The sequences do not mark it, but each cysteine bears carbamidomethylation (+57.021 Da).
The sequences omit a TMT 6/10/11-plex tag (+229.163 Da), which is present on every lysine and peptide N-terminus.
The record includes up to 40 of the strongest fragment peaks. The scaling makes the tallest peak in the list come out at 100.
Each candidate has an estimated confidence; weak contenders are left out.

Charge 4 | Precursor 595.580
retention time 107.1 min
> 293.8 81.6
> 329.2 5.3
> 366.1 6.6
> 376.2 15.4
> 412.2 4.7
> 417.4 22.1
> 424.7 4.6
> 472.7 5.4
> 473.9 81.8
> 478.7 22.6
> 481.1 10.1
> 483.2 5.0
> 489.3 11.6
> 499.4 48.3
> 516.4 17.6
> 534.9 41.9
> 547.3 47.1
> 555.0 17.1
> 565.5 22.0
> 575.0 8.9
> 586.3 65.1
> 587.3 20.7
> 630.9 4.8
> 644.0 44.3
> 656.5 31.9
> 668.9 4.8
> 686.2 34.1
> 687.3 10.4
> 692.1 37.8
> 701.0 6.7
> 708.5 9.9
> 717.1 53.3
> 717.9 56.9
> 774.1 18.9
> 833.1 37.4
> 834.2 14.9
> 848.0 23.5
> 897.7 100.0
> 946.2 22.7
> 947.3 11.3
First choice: EDLVFIFW[Dioxidation]APENAPLK (probable)
Elemental formula: C108[13C]8H173N21[15N]2O30
Theoretical neutral mass: 2378.2928 Da
Matched intensity: 70%
Backbone bonds with an ion: 10 of 15
From protein: Cofilin-1 (Cfl1, P18760)
Position in protein: 97-112
Taxon: Mus musculus
Order not fixed by the main ion series: E1-V4, P10-N12
Annotation:
y1: 376.2
y2: 489.3
y3: 586.3
y3++: 293.8
y4++: 329.2
y7++: 499.4
y8++: 534.9
y9++: 644.0
y10++: 717.9
y11++: 774.1
b4: 686.2
b5: 833.1
b8++: 656.5
b9++: 692.1
b13++: 897.7
b2 or b6++: 473.9
b6 or b14++: 946.2
b4 isotope: 687.3
b5 isotope: 834.2

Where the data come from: Origin (species): Mus musculus. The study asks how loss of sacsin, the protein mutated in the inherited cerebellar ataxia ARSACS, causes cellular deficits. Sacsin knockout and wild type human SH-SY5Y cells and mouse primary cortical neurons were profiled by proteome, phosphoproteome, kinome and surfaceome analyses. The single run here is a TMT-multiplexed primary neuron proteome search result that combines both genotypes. For digestion, trypsin was used. Method used for fragmentation: CID. Expect fragment mass errors of up to 0.5 m/z.